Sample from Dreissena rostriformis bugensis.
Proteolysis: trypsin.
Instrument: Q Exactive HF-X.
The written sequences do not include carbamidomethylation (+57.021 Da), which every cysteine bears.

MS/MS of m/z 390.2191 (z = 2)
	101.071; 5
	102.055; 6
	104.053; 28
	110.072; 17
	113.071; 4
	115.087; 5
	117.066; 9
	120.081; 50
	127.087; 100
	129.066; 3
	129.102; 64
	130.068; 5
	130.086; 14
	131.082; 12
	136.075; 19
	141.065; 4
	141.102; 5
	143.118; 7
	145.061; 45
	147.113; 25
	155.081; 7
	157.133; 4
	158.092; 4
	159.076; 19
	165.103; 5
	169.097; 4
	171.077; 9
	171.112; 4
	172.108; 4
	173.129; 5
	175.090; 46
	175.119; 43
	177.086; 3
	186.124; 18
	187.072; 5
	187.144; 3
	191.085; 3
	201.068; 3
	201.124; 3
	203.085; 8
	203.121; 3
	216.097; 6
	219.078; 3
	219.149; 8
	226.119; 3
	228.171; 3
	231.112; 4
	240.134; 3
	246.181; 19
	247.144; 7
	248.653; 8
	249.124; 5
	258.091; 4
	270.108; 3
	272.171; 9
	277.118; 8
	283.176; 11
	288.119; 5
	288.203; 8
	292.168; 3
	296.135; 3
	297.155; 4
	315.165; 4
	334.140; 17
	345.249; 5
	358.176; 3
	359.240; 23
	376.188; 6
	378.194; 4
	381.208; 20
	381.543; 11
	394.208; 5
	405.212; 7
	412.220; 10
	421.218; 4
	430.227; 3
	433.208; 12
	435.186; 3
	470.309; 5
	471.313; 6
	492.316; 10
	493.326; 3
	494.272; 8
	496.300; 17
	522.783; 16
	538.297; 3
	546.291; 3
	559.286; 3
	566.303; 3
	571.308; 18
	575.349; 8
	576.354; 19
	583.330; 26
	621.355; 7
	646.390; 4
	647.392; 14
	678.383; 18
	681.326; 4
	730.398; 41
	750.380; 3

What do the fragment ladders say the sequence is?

Precursor: m/z 390.2191; charge: 2+; neutral mass: 778.424 Da.

y series | from C-terminus | start H2O + H+ (19.018):
y1 147.113: +128.095 = K
y2 246.181: +99.068 = V
y3 345.249: +99.068 = V
y4 492.316: +147.067 = F
y5 621.355: +129.039 = E
y6 678.383: +57.028 = G
Step from the last y ion to MH+: 101.05 = T

b ladder, starting at 1.007 for a proton, read from the N-terminus:
b2 159.076: +158.069 = a gap, perhaps A + S, or G + T
b3 288.119: +129.043 = E
b4 435.186: +147.067 = F
Remaining mass between the last b ion and MH+ - H2O: 326.23 = a gap, left open

For the matched peptide, TGEFVVK, the calculated mass is 778.423 Da.

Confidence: confident, 99%
Fragment assignments: 102.06 is E immonium, 120.08 is F immonium, 129.10 is y1-H2O+, 130.09 is y1-NH3+, 131.08 is a2+, 141.07 is b2-H2O+, 147.11 is y1+, 159.08 is b2+, 228.17 is y2-H2O+, 246.18 is y2+, 270.11 is b3-H2O+, 288.12 is b3+, 345.25 is y3+, 381.21 is precursor-H2O++, 435.19 is b4+, 492.32 is y4+, 621.36 is y5+, 678.38 is y6+